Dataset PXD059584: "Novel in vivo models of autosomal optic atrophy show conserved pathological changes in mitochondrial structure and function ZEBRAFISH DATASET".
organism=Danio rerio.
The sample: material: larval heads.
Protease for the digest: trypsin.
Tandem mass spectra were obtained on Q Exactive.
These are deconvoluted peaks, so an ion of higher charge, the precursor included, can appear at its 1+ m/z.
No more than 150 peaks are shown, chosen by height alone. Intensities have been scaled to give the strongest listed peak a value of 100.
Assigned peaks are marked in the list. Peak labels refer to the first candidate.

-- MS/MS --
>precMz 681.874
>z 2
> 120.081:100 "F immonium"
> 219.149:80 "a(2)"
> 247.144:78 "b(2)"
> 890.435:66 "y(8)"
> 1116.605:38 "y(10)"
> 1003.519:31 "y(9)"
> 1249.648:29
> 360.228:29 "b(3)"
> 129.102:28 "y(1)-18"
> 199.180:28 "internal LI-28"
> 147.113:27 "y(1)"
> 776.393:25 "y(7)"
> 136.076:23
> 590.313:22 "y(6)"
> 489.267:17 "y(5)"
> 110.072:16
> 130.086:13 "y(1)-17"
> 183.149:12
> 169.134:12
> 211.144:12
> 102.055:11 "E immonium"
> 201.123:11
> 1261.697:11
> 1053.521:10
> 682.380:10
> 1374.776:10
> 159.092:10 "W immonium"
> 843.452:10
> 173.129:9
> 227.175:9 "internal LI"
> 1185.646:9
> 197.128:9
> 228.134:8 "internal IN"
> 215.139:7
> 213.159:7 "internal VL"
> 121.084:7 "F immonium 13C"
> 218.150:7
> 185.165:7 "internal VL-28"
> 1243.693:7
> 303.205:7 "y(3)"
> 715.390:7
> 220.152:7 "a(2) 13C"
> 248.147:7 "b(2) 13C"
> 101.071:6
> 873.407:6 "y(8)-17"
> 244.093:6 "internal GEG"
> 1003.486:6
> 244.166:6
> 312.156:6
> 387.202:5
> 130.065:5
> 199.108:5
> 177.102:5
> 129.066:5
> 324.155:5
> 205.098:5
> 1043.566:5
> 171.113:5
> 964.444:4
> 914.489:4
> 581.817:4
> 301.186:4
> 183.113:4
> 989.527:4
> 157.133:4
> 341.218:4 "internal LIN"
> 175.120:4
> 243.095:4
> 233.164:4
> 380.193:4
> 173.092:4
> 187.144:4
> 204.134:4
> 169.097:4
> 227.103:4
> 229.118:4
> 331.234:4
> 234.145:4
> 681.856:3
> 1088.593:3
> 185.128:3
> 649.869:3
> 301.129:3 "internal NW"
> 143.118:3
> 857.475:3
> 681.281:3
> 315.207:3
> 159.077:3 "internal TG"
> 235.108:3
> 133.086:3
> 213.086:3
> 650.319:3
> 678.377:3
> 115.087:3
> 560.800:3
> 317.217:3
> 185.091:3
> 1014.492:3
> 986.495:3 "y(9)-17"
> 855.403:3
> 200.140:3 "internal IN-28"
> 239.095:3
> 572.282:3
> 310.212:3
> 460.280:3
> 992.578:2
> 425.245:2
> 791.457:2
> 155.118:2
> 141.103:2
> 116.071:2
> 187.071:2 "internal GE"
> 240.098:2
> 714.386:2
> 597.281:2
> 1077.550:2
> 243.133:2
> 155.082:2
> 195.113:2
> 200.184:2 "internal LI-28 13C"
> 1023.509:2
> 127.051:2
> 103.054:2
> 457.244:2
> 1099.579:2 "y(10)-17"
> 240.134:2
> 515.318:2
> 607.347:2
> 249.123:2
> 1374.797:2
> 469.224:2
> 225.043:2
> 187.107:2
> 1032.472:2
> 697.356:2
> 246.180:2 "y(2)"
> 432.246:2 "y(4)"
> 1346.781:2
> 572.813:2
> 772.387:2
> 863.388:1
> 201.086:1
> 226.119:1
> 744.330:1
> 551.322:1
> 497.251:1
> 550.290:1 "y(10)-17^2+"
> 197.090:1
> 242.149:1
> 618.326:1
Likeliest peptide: FVLINWTGEGVK [almost certain]
Modifications: none
Intensity explained: 58%
Bonds covered: 10 of 11
Source protein: Drebrin-like a (dbnla, Q6GMH1)
Protein's organism: Danio rerio
Stretches of unproven order: F1-V2